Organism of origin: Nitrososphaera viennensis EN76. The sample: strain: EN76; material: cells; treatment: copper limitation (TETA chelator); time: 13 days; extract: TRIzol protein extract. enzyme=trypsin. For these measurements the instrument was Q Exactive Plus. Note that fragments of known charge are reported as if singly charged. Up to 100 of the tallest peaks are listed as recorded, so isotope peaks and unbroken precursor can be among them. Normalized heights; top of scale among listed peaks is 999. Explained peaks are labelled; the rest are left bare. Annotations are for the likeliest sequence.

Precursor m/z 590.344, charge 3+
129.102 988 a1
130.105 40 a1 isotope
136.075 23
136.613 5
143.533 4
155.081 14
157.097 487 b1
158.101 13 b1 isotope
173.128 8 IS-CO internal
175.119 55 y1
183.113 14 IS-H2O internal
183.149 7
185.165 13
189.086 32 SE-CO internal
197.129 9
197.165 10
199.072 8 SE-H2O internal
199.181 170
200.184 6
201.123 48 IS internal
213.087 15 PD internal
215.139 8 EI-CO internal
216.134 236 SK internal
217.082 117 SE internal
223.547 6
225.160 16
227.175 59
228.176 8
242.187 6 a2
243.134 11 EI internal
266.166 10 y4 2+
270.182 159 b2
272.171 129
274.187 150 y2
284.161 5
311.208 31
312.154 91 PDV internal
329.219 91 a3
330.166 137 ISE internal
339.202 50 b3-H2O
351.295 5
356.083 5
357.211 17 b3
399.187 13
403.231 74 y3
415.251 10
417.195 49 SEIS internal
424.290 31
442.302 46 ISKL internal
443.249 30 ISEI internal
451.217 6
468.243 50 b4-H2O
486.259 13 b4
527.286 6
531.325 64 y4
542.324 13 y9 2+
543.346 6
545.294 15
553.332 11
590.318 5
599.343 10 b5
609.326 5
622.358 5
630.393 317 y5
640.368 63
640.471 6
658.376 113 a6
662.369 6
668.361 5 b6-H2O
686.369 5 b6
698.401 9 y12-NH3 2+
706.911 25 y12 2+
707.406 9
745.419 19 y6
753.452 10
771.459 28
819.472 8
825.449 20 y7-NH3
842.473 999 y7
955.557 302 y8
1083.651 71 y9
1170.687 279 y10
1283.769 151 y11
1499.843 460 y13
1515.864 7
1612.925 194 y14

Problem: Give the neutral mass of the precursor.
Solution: The calculation (m/z − 1.00728) × 3 returns 1768.010 Da.

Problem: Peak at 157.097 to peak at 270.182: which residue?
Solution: A residue mass of 113.084, that of leucine or isoleucine (L/I), matches the observed gap of 113.085.

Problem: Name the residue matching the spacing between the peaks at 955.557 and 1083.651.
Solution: The spacing of 128.094 matches lysine (K), whose residue mass is 128.095.

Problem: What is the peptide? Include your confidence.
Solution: [+43.0058]-IISEISKLPDVKEVR
Reliability: 85%
Not ruled out: other, probability 15%

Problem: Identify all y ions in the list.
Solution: y1, y2, y3, y4, y5, y6, y7, y8, y9, y10, y11, y12, y13 and y14.